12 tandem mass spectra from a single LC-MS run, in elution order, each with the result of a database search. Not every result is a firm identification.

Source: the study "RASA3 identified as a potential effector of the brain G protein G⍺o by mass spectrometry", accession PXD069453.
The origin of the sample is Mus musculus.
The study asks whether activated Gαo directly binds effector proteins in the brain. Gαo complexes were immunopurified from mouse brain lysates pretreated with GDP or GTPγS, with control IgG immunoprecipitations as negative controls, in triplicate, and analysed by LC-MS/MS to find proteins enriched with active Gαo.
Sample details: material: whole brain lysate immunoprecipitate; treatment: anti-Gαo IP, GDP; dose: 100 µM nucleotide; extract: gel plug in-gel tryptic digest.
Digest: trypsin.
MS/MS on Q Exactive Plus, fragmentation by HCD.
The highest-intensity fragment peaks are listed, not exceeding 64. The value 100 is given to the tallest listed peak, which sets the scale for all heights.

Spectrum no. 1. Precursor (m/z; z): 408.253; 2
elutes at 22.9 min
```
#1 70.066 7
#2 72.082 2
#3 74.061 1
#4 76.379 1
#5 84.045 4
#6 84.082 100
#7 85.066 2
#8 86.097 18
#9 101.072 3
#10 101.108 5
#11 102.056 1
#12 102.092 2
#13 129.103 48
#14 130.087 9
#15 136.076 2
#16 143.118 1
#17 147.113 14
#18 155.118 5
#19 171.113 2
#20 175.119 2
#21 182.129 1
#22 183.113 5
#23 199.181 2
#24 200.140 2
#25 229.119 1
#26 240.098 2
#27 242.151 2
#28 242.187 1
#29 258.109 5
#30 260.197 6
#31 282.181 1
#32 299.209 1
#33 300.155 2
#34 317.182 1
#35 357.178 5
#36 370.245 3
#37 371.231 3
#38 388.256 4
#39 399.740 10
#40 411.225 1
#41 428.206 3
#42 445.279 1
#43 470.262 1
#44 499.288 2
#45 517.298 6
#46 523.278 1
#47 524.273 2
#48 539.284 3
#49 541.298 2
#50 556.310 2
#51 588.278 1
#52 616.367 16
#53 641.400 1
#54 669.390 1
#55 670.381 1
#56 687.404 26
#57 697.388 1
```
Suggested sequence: KAVEQLK - 0.99
Monoisotopic mass: 814.4913 Da
Observed mass: 814.491 Da
Peak assignments:
147.113: y1
260.197: y2
388.256: y3
517.298: y4
616.367: y5
687.404: y6
200.140: b2
299.209: b3
556.310: b5
669.390: b6
129.103: y1-H2O
130.087: y1-NH3
242.187: y2-H2O
370.245: y3-H2O
371.231: y3-NH3
499.288: y4-H2O
670.381: y6-NH3
182.129: b2-H2O
183.113: b2-NH3
282.181: b3-NH3
411.225: b4-NH3
539.284: b5-NH3
101.108: a1
641.400: a6
399.740: precursor-NH3^2
300.155: int(AVE)
357.178: int(VEQ)
470.262: int(VEQL)
72.082: Imm-V
84.045: Imm-E-H2O
84.082: Imm-K-NH3
86.097: Imm-L/I
101.072: Imm-Q
102.056: Imm-E

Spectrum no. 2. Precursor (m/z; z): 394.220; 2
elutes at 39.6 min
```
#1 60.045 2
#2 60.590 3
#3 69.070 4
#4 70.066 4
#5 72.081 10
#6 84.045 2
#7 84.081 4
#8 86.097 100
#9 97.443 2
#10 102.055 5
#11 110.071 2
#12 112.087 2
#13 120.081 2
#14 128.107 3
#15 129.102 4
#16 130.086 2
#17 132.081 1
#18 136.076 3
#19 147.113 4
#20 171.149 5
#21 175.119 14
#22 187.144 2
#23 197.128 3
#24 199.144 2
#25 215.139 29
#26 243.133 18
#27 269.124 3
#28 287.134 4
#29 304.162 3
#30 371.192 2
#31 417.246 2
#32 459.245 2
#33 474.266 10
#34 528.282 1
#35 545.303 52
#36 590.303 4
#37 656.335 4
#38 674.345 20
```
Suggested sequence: IEAGIER - 0.99
Monoisotopic mass: 786.4236 Da
Observed mass: 786.425 Da
Peak assignments:
175.119: y1
304.162: y2
417.246: y3
474.266: y4
545.303: y5
674.345: y6
243.133: b2
371.192: b4
287.134: y2-NH3
528.282: y5-NH3
656.335: y6-H2O
215.139: a2
84.045: Imm-E-H2O
86.097: Imm-L/I
102.055: Imm-E
112.087: Imm-R-NH3

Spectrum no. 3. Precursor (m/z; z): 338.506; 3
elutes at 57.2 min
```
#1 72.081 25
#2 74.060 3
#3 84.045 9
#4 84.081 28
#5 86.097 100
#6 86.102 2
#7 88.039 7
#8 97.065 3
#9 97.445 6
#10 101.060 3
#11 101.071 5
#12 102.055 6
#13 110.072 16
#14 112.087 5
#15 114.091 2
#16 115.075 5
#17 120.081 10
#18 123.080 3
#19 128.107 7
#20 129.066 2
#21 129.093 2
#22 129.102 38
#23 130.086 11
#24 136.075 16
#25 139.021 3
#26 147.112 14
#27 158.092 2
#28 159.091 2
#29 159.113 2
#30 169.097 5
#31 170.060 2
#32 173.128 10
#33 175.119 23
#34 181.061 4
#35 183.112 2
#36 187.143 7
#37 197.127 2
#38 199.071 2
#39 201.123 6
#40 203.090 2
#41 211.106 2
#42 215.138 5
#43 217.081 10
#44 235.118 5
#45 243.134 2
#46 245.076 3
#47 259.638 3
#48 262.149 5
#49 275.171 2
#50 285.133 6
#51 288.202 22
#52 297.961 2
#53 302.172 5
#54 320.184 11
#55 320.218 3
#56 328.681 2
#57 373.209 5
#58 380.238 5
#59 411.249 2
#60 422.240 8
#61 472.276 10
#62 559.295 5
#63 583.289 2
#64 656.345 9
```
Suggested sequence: LDEPHFGAK - 0.99
Monoisotopic mass: 1012.4978 Da
Observed mass: 1012.496 Da
Peak assignments:
147.112: y1
74.060: y1^2
275.171: y3
422.240: y4
559.295: y5
656.345: y6
328.681: y6^2
129.102: y1-H2O
130.086: y1-NH3
211.106: b2-H2O
201.123: a2
84.045: Imm-E-H2O
84.081: Imm-K-NH3
86.097: Imm-L/I
88.039: Imm-D
102.055: Imm-E
110.072: Imm-H
120.081: Imm-F

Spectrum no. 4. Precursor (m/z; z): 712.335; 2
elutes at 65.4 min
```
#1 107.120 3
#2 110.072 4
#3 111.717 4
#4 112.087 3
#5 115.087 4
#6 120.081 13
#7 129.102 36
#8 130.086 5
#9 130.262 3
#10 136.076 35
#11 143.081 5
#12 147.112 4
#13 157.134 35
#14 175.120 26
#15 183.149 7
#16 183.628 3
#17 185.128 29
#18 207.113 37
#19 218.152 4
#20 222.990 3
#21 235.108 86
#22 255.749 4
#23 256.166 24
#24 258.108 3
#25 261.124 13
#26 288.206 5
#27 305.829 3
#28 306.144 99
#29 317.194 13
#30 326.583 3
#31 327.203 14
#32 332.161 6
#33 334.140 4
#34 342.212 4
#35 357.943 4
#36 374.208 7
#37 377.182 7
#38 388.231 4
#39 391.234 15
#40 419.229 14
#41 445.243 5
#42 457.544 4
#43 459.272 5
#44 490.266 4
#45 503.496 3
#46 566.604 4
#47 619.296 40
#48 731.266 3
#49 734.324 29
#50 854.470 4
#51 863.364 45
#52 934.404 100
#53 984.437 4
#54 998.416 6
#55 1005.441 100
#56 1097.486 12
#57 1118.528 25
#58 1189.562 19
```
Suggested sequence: YAALAAEDC(cam)AAAAR - 0.99
Monoisotopic mass: 1422.6562 Da
Observed mass: 1422.655 Da
Peak assignments:
175.120: y1
317.194: y3
388.231: y4
459.272: y5
619.296: y6
734.324: y7
863.364: y8
934.404: y9
1005.441: y10
1118.528: y11
1189.562: y12
235.108: b2
306.144: b3
419.229: b4
490.266: b5
207.113: a2
391.234: a4
115.087: int(AA-CO)
143.081: int(AA)
157.134: int(AL-CO)
185.128: int(AL)
256.166: int(AAL)
327.203: int(AALA)
112.087: Imm-R-NH3
136.076: Imm-Y

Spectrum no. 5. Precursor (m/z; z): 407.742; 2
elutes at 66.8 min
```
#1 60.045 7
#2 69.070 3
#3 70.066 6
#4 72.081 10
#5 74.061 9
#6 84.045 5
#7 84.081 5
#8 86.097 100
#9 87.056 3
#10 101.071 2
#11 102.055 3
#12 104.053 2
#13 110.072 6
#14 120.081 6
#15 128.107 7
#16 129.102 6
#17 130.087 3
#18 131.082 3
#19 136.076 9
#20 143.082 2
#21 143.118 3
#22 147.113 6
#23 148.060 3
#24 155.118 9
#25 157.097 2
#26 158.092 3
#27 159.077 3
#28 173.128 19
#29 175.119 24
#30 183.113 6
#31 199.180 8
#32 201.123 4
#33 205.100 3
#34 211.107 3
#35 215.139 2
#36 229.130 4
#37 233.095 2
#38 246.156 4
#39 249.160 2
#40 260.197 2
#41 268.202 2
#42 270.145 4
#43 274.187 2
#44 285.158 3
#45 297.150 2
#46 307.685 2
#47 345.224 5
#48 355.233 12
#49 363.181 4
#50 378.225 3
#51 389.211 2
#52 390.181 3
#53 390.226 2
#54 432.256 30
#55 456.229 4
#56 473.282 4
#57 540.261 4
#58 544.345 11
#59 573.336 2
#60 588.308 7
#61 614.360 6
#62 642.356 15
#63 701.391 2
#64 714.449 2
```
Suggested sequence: LLDGLQR - 0.40; or IQDLVAR - 0.30
The fragments do not clearly separate these candidates.
Observed mass: 813.469 Da
Peak assignments for the leading candidate:
175.119: y1
473.282: y4
588.308: y5
701.391: y6
158.092: y1-NH3
199.180: a2
84.045: Imm-Q-NH3
86.097: Imm-L/I
101.071: Imm-Q

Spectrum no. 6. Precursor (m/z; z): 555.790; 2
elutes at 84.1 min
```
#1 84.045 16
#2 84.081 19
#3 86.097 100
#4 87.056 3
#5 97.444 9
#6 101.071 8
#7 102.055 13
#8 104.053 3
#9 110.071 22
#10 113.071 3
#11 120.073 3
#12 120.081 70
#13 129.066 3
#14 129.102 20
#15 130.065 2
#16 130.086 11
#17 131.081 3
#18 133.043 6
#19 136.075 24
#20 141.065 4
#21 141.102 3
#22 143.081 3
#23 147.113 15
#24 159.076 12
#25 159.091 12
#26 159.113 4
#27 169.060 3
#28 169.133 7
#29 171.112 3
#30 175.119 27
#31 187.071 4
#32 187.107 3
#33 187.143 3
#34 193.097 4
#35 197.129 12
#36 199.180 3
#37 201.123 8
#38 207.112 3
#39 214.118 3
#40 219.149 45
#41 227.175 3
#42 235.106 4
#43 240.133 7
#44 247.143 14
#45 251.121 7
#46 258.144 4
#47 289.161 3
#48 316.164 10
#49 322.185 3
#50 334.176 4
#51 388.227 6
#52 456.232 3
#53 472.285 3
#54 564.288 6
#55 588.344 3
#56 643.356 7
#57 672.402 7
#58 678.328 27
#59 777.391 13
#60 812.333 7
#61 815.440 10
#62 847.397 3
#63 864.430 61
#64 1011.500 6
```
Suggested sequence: VFSVNNFQR - 0.99
Monoisotopic mass: 1109.5618 Da
Observed mass: 1109.565 Da
Peak assignments:
175.119: y1
564.288: y4
678.328: y5
777.391: y6
864.430: y7
1011.500: y8
247.143: b2
334.176: b3
847.397: y7-NH3
316.164: b3-H2O
219.149: a2
84.045: Imm-Q-NH3
87.056: Imm-N
101.071: Imm-Q
120.081: Imm-F

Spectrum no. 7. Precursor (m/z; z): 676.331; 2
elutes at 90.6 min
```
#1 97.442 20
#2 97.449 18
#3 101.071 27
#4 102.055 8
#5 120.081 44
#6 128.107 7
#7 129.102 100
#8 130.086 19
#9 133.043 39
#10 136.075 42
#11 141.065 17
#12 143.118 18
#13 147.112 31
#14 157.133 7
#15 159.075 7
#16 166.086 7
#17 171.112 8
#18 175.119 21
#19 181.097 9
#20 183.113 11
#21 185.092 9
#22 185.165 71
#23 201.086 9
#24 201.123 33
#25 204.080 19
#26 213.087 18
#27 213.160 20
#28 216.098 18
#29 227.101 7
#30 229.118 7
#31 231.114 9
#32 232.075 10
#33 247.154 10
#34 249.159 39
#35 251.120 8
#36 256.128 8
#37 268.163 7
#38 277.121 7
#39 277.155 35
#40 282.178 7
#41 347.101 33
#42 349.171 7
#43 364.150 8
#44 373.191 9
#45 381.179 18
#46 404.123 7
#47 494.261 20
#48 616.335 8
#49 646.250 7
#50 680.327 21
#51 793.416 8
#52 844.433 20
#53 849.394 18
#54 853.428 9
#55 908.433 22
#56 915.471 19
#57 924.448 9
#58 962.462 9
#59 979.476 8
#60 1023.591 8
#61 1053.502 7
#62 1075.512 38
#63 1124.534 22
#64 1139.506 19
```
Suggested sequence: LVC(cam)ADIADISM(ox)K - 0.99
Monoisotopic mass: 1350.6523 Da
Observed mass: 1350.647 Da
Peak assignments:
147.112: y1
381.179: y3
494.261: y4
680.327: y6
793.416: y7
908.433: y8
979.476: y9
1139.506: y10
213.160: b2
373.191: b3
129.102: y1-H2O
130.086: y1-NH3
277.121: y2-NH3
364.150: y3-NH3
915.471: y9-CH4SO
1075.512: y10-CH4SO
185.165: a2
347.101: int(C(cam)AD)
133.043: Imm-C(cam)

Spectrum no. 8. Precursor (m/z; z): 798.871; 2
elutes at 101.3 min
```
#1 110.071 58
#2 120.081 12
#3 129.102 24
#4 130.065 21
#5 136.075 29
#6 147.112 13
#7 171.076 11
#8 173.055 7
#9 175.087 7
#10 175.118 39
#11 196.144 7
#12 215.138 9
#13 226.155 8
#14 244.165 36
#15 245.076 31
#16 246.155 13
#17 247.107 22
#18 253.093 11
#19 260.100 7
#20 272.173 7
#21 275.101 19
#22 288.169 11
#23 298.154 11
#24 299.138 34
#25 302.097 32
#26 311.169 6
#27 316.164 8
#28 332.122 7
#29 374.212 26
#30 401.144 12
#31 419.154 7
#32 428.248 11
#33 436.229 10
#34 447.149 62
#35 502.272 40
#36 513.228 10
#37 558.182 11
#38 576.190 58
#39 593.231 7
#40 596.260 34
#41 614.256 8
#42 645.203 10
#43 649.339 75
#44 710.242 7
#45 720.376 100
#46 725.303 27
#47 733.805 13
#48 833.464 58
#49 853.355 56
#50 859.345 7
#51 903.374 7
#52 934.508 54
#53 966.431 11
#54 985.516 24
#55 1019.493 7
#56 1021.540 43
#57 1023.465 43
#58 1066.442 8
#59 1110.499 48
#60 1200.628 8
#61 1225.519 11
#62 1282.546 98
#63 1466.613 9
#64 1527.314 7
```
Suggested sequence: (pyro)-QYGDESTLAFQQAR - 0.99
Monoisotopic mass: 1595.7216 Da
Observed mass: 1595.727 Da
Peak assignments:
175.118: y1
246.155: y2
374.212: y3
502.272: y4
649.339: y5
720.376: y6
833.464: y7
934.508: y8
1021.540: y9
275.101: b2
332.122: b3
447.149: b4
576.190: b5
558.182: b5-H2O
859.345: b8-H2O
247.107: a2
419.154: a4
173.055: int(GD)
215.138: int(TL)
245.076: int(DE)
302.097: int(GDE)
120.081: Imm-F
136.075: Imm-Y

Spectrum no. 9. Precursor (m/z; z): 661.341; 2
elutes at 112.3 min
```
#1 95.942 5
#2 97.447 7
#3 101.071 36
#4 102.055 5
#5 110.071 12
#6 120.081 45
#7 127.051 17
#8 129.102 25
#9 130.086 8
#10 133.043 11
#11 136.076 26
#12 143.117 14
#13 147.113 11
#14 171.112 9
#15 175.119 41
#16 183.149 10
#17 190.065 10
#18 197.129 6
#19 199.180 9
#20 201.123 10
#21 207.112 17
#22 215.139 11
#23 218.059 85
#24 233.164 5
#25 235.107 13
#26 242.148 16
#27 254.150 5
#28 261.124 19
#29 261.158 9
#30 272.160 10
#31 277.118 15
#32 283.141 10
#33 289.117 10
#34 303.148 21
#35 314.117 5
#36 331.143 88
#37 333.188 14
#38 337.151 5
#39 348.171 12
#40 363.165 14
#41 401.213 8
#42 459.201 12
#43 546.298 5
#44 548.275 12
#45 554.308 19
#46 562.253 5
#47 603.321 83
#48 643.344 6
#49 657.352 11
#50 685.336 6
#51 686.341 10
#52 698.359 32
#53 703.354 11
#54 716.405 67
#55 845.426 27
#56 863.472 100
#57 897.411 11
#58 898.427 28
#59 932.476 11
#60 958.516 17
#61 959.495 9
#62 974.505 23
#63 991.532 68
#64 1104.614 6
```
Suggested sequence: C(cam)GLQFLGNVASR - 0.90
Monoisotopic mass: 1320.6609 Da
Observed mass: 1320.667 Da
Peak assignments:
175.119: y1
333.188: y3
546.298: y5
603.321: y6
716.405: y7
863.472: y8
991.532: y9
1104.614: y10
218.059: b2
331.143: b3
459.201: b4
974.505: y9-NH3
133.043: a1
190.065: a2
303.148: a3
143.117: int(GL-CO)
171.112: int(GL)
233.164: int(FL-CO)
242.148: int(LQ)
261.158: int(FL)
101.071: Imm-Q
120.081: Imm-F

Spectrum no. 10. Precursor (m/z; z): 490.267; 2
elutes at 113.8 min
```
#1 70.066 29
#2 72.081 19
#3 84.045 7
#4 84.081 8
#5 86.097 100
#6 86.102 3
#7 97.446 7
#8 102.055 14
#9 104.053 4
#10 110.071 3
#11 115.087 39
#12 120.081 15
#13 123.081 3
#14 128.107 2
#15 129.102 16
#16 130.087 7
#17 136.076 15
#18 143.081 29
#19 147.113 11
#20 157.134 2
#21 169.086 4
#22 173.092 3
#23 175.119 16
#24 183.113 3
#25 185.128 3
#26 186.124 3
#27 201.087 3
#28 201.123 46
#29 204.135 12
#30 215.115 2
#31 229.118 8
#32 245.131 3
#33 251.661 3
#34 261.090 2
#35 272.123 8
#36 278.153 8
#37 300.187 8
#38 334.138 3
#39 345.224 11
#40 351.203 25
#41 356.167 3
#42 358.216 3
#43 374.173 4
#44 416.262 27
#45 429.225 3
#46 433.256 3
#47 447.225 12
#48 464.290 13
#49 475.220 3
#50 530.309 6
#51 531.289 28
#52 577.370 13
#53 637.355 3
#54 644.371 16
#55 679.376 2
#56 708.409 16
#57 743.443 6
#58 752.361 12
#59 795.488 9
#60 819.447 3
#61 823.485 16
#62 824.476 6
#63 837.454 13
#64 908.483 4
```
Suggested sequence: AAEMLLFGK - 0.99
Monoisotopic mass: 978.5208 Da
Observed mass: 978.519 Da
Peak assignments:
147.113: y1
204.135: y2
351.203: y3
464.290: y4
577.370: y5
708.409: y6
837.454: y7
908.483: y8
143.081: b2
272.123: b3
129.102: y1-H2O
130.087: y1-NH3
186.124: y2-H2O
819.447: y7-H2O
115.087: a2
173.092: int(AE-CO)
201.087: int(AE)
245.131: int(ML)
261.090: int(EM)
356.167: int(EML-H2O)
358.216: int(MLL)
374.173: int(EML)
84.045: Imm-E-H2O
84.081: Imm-K-NH3
86.097: Imm-L/I
102.055: Imm-E
104.053: Imm-M
120.081: Imm-F
Another precursor seems to contribute: LYRPPPVLDALGR, 3+, precursor 489.62. Ions: y1 175.119, y3 345.224, y4 416.262, b3 433.256, b4 530.309, y5 531.289, y6 644.371, y7 743.443, b7 823.485

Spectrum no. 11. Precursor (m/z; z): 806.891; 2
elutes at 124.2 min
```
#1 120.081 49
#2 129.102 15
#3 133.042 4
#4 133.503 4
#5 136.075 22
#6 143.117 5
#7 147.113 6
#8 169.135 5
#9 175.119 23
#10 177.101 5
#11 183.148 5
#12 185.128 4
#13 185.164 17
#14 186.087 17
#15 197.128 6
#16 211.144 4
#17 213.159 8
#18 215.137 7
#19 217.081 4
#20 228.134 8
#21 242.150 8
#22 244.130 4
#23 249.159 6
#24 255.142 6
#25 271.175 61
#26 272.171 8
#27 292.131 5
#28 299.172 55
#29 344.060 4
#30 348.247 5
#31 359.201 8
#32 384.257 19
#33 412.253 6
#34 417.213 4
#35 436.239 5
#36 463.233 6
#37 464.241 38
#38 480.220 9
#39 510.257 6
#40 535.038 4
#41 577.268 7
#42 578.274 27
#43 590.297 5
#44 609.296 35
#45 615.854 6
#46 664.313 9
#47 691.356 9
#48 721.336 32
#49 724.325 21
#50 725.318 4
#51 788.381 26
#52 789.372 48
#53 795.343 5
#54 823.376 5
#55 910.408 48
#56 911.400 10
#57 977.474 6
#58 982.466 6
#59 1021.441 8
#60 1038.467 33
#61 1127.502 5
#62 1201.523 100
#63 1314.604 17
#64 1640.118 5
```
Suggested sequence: AGGLIYQWDSYSPR - 0.99
Monoisotopic mass: 1611.7682 Da
Observed mass: 1611.767 Da
Peak assignments:
175.119: y1
272.171: y2
359.201: y3
609.296: y5
724.325: y6
910.408: y7
1038.467: y8
1201.523: y9
1314.604: y10
186.087: b3
299.172: b4
412.253: b5
255.142: y2-NH3
1021.441: y8-NH3
271.175: a4
384.257: a5
228.134: int(GGL)
292.131: int(YQ)
136.075: Imm-Y

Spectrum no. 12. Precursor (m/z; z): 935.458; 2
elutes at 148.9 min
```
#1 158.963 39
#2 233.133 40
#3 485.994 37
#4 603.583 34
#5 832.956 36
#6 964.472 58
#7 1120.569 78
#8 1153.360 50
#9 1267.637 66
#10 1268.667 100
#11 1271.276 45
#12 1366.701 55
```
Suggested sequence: M(ox)IDQVFGVFESPELSR - 0.90
Monoisotopic mass: 1868.8979 Da
Observed mass: 1868.901 Da
Peak assignments:
964.472: y8
1120.569: y10
1267.637: y11
1366.701: y12
233.133: a2